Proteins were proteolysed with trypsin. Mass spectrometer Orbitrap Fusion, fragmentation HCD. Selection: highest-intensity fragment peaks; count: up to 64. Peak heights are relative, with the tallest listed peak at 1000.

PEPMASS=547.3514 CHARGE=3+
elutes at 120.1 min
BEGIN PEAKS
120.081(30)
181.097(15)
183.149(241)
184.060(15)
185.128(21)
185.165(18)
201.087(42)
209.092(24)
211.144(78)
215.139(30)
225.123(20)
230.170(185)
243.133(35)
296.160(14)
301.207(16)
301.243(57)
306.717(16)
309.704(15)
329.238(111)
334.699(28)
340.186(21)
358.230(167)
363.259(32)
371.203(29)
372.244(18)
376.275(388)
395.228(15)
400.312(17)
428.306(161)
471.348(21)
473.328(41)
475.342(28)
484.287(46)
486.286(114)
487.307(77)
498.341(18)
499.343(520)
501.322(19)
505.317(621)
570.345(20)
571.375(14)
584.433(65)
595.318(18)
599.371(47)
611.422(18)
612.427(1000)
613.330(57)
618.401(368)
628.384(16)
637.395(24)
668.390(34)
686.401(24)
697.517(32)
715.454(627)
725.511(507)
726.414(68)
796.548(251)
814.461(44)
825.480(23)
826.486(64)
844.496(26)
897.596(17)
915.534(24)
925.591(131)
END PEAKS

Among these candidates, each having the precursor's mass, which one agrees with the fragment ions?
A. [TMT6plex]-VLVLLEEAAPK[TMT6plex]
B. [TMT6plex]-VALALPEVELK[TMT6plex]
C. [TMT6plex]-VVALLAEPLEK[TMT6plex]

Option C.

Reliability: 0.99
Identified fragments:
183.149,PL-CO internal
185.128,AL internal
201.087,AE internal
211.144,PL internal
215.139,LE-CO internal
225.123,LE-H2O internal
230.170,cleaved tag
243.133,LE internal
301.243,a1
309.704,y3 2+
329.238,b1
340.186,EPL internal
358.230,y4 2+
376.275,y1
400.312,a2
428.306,b2
471.348,a3
487.307,y2-H2O
499.343,b3
505.317,y2
584.433,a4
612.427,b4
618.401,y3
697.517,a5
715.454,y4
725.511,b5
796.548,b6
826.486,y5-H2O
844.496,y5
897.596,a7
915.534,y6
925.591,b7